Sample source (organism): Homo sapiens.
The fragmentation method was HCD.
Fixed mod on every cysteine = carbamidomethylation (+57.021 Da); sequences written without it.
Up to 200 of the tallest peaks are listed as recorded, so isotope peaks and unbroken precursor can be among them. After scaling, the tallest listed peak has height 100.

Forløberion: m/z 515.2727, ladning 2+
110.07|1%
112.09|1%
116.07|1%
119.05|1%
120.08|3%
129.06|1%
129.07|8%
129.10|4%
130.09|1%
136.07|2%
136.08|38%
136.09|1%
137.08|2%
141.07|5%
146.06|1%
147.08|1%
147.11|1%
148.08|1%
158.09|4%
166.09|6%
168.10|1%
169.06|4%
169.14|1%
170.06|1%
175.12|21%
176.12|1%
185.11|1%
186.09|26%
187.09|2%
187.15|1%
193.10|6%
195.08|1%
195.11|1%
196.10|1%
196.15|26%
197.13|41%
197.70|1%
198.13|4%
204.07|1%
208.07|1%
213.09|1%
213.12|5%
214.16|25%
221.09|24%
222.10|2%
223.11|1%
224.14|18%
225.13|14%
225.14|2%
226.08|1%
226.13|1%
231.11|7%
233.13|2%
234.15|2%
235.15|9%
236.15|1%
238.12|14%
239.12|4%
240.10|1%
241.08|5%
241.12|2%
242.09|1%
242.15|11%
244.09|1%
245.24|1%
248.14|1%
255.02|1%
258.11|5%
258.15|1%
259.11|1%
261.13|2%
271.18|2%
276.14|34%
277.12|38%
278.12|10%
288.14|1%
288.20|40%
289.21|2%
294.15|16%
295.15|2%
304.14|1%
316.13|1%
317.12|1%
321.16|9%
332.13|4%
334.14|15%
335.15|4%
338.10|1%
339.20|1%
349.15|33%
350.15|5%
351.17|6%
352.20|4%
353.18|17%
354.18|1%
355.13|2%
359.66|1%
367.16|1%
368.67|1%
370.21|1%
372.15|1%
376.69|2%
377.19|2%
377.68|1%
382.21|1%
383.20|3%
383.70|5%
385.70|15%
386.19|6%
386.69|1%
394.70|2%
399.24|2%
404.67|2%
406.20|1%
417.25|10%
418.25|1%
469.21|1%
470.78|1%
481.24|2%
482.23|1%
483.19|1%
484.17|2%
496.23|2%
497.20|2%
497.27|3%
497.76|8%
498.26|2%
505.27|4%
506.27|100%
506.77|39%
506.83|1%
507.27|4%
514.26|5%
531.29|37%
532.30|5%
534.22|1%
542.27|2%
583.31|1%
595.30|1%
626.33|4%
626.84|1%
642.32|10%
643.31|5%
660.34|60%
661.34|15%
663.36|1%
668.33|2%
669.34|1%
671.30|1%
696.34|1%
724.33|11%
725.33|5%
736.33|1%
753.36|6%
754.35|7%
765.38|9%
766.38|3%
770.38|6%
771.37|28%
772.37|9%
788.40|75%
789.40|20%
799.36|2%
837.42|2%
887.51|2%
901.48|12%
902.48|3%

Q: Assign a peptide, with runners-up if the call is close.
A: QLQENEIR
ID confidence: 99%

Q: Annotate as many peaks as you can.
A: 112.09 Imm-R-NH3, 158.09 y1-NH3, 175.12 y1, 176.12 y1 isotope, 214.16 a2, 224.14 b2-H2O, 225.13 b2-NH3, 225.14 b2-H2O isotope, 226.08 internal EN-H2O, 226.13 b2-NH3 isotope, 240.10 internal QE-H2O, 242.15 b2, 244.09 internal EN, 258.11 internal QE, 271.18 y2-NH3, 288.20 y2, 289.21 y2 isotope, 352.20 b3-H2O, 353.18 b3-NH3, 354.18 b3-NH3 isotope, 370.21 b3, 372.15 internal QEN, 385.70 y6-H2O++, 386.19 y6-H2O++ isotope, 386.69 y6-H2O++ 2nd isotope, 394.70 y6++, 399.24 y3-H2O, 417.25 y3, 418.25 y3 isotope, 481.24 b4-H2O, 482.23 b4-NH3, 506.27 precursor-H2O++, 506.77 precursor-H2O++ isotope, 507.27 precursor-H2O++ 2nd isotope, 531.29 y4, 532.30 y4 isotope, 642.32 y5-H2O, 643.31 y5-NH3, 660.34 y5, 661.34 y5 isotope, 724.33 b6-H2O, 725.33 b6-H2O isotope, 770.38 y6-H2O, 771.37 y6-NH3, 772.37 y6-NH3 isotope, 788.40 y6, 789.40 y6 isotope, 837.42 b7-H2O, 901.48 y7, 902.48 y7 isotope

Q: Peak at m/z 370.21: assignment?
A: m/z 370.21 corresponds to b3, i.e. the first 3 residues (QLQ), charge 1+.

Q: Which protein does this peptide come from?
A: Serine/threonine-protein phosphatase PP1-gamma catalytic subunit (PPP1CC, P36873), residues 29 to 36.

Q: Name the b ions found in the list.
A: b2 and b3.